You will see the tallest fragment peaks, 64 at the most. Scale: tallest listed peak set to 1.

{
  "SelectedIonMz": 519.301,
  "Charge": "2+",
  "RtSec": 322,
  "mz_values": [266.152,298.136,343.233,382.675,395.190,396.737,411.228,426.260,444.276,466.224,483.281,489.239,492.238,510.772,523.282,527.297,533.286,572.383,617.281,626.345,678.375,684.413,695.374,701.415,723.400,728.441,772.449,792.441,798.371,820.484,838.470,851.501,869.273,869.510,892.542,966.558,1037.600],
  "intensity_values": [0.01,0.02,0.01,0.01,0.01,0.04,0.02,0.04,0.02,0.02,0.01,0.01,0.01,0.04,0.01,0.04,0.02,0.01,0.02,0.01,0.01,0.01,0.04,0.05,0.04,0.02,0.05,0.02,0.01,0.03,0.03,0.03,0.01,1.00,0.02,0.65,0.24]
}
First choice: APPAEKTPVK (prob. 99%)
Mods: none
Theoretical neutral mass: 1036.5917 Da
Share of listed intensity explained: 83%
Cleavages seen: 7 of 9
Peak labels: 266.152: b3 | 298.136: PAE internal | 343.233: y3 | 395.190: PPAE internal | 426.260: y8-H2O++ | 444.276: y4 | 466.224: b5 | 523.282: PPAEK internal | 572.383: y5 | 695.374: b7 | 701.415: y6 | 772.449: y7 | 851.501: y8-H2O | 869.510: y8 | 966.558: y9 | 1037.600: precursor

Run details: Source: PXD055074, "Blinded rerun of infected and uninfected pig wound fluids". The sample under study is from Sus scrofa domesticus. Proteolysis: trypsin. Which instrument? timsTOF HT.